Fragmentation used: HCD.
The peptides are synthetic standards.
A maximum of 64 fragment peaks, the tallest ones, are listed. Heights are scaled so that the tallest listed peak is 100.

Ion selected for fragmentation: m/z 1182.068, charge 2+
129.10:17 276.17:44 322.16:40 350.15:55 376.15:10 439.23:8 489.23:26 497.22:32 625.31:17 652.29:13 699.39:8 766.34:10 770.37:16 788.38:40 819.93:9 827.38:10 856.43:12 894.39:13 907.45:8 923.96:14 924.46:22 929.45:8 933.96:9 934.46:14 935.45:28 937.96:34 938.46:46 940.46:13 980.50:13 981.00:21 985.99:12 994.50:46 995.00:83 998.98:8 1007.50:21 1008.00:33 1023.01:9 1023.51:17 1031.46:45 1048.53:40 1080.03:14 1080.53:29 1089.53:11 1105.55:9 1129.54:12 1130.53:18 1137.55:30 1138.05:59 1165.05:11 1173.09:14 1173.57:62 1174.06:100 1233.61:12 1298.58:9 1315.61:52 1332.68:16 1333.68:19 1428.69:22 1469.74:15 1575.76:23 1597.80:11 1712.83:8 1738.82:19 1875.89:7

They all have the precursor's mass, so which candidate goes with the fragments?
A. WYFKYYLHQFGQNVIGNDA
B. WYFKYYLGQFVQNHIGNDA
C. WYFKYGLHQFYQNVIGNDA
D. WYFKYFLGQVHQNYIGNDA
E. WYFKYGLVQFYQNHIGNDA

Answer D: WYFKYFLGQVHQNYIGNDA.

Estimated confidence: 98%
Peak assignments:
995.00  b15 2+ isotope
1138.05  b18 2+ isotope
350.15  b2
1315.61  y12
938.46  b14 2+ isotope
994.50  b15 2+
1031.46  y9
276.17  FK internal
1048.53  b7
322.16  a2
788.38  b5
937.96  b14 2+
1008.00  y17 2+ isotope
497.22  b3
1137.55  b18 2+
1080.53  b17 2+ isotope
935.45  b6
489.23  y5
1575.76  y14
1428.69  y13
1007.50  y17 2+
1333.68  b10 isotope
1738.82  y15
1130.53  y10
625.31  b4
1023.51  b16 2+ isotope
1332.68  b10
770.37  b5-H2O
1469.74  b11
1080.03  b17 2+
934.46  y16 2+ isotope
652.29  y6
894.39  y8
856.43  b13 2+
1233.61  b9
985.99  b15-NH3 2+
1597.80  b12
376.15  y4
766.34  y7
933.96  y16 2+
1023.01  b16 2+
1105.55  b8
1298.58  y12-NH3
998.98  y17-NH3 2+
929.45  b14-NH3 2+
907.45  a6
439.23  YFK internal